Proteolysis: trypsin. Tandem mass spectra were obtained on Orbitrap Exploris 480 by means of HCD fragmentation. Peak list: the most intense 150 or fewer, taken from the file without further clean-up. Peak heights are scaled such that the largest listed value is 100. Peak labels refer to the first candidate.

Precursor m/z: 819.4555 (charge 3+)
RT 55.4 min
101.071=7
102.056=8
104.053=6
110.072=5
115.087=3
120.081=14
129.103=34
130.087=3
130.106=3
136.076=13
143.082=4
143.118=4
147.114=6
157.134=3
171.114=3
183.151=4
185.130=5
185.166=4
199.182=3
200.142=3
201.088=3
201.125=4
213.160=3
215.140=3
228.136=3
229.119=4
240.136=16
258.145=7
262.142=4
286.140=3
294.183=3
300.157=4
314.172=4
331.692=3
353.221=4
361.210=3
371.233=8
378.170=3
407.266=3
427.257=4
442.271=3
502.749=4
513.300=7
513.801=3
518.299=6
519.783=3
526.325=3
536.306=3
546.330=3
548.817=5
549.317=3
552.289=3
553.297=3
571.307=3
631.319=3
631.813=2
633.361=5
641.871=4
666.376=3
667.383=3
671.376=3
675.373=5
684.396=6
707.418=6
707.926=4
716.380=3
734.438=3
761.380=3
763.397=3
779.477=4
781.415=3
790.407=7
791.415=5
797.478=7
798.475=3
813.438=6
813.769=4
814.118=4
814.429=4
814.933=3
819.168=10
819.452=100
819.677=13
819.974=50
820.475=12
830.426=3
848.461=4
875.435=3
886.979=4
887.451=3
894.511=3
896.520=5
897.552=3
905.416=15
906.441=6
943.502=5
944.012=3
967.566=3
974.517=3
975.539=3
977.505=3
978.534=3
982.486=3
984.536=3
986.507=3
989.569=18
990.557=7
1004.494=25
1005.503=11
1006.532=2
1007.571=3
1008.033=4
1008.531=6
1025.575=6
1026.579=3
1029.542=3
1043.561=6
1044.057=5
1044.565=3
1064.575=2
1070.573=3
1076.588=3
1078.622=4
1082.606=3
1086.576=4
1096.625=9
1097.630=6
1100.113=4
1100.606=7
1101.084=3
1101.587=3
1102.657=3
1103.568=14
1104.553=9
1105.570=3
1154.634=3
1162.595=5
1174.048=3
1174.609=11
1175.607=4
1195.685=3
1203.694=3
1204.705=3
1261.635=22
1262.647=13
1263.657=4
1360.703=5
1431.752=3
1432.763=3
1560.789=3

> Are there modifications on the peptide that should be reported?
No, none to report.

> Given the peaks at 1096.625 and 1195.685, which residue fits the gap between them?
A difference of 99.060 is observed; it matches valine (V), residue mass 99.068.

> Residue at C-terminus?
Lysine (K).

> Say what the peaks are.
[(147.11, "y1 +K"), (262.14, "y2 +D"), (361.21, "y3 +V"), (546.33, "y5 +GK"), (675.37, "y6 +E"), (790.41, "y7 +D"), (905.42, "y8 +D"), (1004.49, "y9 +V"), (502.75, "y9^2"), (1103.57, "y10 +V"), (552.29, "y10^2"), (1174.61, "y11 +A"), (1261.64, "y12 +S"), (631.32, "y12^2"), (1360.70, "y13 +V"), (1431.75, "y14 +A"), (716.38, "y14^2"), (1560.79, "y15 +E"), (830.43, "y16^2 +V"), (886.98, "y17^2 +I"), (943.50, "y18^2 +I"), (1008.03, "y19^2 +E"), (1043.56, "y20^2 +A"), (1100.11, "y21^2 +L"), (258.15, "b2 +EK"), (371.23, "b3 +L"), (442.27, "b4 +A"), (571.31, "b5 +E"), (684.40, "b6 +I"), (797.48, "b7 +I"), (1025.58, "b9 +VE"), (513.30, "b9^2"), (1096.63, "b10 +A"), (548.82, "b10^2"), (1195.69, "b11 +V"), (641.87, "b12^2 +S"), (984.54, "b19^2"), (129.10, "y1-18"), (130.09, "y1-17"), (240.14, "b2-18"), (353.22, "b3-18"), (666.38, "b6-18"), (779.48, "b7-18"), (1007.57, "b9-18"), (1078.62, "b10-18"), (633.36, "b12-17^2"), (102.06, "a1"), (813.44, "p-18^3"), (819.45, "p^3"), (143.12, "internal-AV-28"), (157.13, "internal-LA-28"), (171.11, "internal-AV"), (185.13, "internal-LA"), (185.17, "internal-IV-28"), (201.09, "internal-AE"), (201.13, "internal-VE-28"), (213.16, "internal-IV"), (229.12, "internal-VE"), (300.16, "internal-VEA"), (314.17, "internal-LAE"), (427.26, "internal-LAEI"), (130.11, "y1-18+i"), (513.80, "b9^2+i"), (549.32, "b10^2+i"), (667.38, "b6-18+i"), (791.42, "y7+i"), (798.48, "b7+i"), (813.77, "p-18^3+i"), (944.01, "y18^2+i"), (1005.50, "y9+i"), (1008.53, "y19^2+i"), (1026.58, "b9+i"), (1044.06, "y20^2+i"), (1044.57, "y20^2+2i"), (1097.63, "b10+i"), (1100.61, "y21^2+i"), (1175.61, "y11+i"), (1262.65, "y12+i"), (1263.66, "y12+2i"), (1432.76, "y14+i")]

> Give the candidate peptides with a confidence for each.
EKLAEIIVEAVSAVVDDEGKVDK
Estimated probability: 90%

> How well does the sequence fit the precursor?
Expected m/z 819.4425; deviation +15.8 ppm.

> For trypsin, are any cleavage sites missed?
2 altogether: after K2 and K20.

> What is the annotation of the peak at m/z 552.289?
Ion y10^2 is the peak at m/z 552.289: the last 10 residues (VVDDEGKVDK), charge 2+.